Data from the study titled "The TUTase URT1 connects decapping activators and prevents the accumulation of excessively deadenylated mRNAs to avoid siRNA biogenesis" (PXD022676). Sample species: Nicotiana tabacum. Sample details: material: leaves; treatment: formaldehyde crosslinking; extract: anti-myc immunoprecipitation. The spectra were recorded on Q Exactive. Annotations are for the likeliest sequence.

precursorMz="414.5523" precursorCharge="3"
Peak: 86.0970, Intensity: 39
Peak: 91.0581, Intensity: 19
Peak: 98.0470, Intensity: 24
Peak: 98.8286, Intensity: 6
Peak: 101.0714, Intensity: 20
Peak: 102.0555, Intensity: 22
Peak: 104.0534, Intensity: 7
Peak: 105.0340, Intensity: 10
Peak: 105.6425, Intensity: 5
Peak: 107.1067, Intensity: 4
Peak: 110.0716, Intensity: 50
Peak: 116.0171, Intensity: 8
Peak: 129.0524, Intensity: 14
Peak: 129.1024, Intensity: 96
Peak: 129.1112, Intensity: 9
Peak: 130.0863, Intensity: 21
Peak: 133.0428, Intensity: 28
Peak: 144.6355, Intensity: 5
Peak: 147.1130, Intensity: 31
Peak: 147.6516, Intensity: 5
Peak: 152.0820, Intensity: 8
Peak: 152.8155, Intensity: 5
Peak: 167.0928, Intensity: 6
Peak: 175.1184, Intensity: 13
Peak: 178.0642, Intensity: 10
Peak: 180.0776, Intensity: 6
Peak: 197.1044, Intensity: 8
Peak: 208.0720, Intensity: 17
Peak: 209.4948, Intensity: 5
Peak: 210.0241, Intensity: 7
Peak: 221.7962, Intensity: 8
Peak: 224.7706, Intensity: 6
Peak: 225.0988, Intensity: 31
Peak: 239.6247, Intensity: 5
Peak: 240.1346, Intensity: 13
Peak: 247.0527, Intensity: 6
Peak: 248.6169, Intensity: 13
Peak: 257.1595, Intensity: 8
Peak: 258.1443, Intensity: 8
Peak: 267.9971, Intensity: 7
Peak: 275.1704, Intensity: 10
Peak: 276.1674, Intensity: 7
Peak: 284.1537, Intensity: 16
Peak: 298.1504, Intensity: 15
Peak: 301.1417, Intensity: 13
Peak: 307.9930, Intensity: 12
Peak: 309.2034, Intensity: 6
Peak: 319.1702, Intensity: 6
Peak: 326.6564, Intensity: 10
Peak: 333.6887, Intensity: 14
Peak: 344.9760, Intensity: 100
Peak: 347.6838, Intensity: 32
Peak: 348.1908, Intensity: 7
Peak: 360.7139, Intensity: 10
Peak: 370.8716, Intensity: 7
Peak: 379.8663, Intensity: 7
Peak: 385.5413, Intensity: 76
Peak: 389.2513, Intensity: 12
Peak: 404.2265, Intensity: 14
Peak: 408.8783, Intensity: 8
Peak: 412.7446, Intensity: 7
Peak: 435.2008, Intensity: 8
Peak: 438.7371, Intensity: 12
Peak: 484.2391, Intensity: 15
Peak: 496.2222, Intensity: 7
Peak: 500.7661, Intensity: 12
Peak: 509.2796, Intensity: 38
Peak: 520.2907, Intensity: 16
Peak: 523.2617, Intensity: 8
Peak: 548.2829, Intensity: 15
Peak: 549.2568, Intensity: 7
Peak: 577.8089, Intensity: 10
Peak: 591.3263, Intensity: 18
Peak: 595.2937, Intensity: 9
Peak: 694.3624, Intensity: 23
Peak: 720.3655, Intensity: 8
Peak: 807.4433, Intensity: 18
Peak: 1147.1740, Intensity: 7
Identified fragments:
ion	m/z
y1 +K	147.1130
y2 +Q	275.1704
y3 +C[+57.0215]	435.2008
y4 +I	548.2829
y8++	509.2796
y9++ +H	577.8089
y9+++	385.5413
b2 +SH	225.0988
b4 +DR	496.2222
b4++	248.6169
b5 +V	595.2937
b5++	298.1504
b6 +V	694.3624
b6++	347.6838
b7 +I	807.4433
b7++	404.2265
b8++ +C[+57.0215]	484.2391
y1-H2O	129.1024
y1-NH3	130.0863
y2-H2O	257.1595
y2-NH3	258.1443
y8-NH3++	500.7661
a2	197.1044
precursor-NH3+++	408.8783
L/I immonium	86.0970
Q immonium	101.0714
H immonium	110.0716
R immonium	129.1112
C(cam) immonium	133.0428
b6++ isotope	348.1908
Peptide call: SHDRVVIC[+57.0215]QK, 0.99
Formula: C51H88N18O16S | Matched intensity: 55% | Cleavages seen: 8 of 9 | Stretches of unproven order: D3-R4